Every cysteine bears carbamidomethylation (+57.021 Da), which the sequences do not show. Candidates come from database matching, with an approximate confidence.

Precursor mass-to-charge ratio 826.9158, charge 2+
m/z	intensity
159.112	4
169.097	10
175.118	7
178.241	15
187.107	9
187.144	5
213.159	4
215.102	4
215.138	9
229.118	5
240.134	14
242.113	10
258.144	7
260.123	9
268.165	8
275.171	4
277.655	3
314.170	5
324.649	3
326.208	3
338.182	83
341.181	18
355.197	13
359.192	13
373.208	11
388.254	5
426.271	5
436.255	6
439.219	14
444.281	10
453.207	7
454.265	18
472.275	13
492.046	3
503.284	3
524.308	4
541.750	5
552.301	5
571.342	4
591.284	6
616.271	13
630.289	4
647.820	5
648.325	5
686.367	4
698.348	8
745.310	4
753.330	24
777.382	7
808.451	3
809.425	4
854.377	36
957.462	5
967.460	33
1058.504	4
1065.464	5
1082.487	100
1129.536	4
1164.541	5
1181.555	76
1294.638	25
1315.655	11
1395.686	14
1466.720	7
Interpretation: VSATLVDLTHYDYR (secure)
Modified residues: none
Elemental formula: C74H113N19O24
Bonds covered: 13 of 13
Observed mass: 1651.817 Da
What each peak is: 1082.49: y8; 338.18: y2; 1181.56: y9; 854.38: y6; 967.46: y7; 1294.64: y10; 753.33: y5; 454.27: b5-H2O; 341.18: b4-H2O; 1395.69: y11; 240.13: b3-H2O; 359.19: b4; 472.28: b5; 616.27: y4; 373.21: int. SATL; 1315.66: b12; 444.28: a5; 242.11: int. SAT-H2O; 169.10: b2-H2O; 187.11: b2; 260.12: int. SAT; 215.14: int. TL; 698.35: y11²⁺; 777.38: y13²⁺; 1466.72: y12; 453.21: y3; 258.14: b3; 175.12: y1; 591.28: y9²⁺; 1065.46: y8-NH3; 541.75: y8²⁺; 229.12: int. DL; 187.14: int. TL-CO; 648.33: y10²⁺ isotope; 647.82: y10²⁺; 213.16: int. LV; 159.11: a2; 686.37: b7; 571.34: b6; 215.10: int. VD

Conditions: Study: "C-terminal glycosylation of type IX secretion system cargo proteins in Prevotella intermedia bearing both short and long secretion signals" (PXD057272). The biological source of the sample is Prevotella intermedia ATCC 25611 = DSM 20706. The peptides come from proteins digested with trypsin. Acquisition: HCD on Orbitrap Fusion Lumos.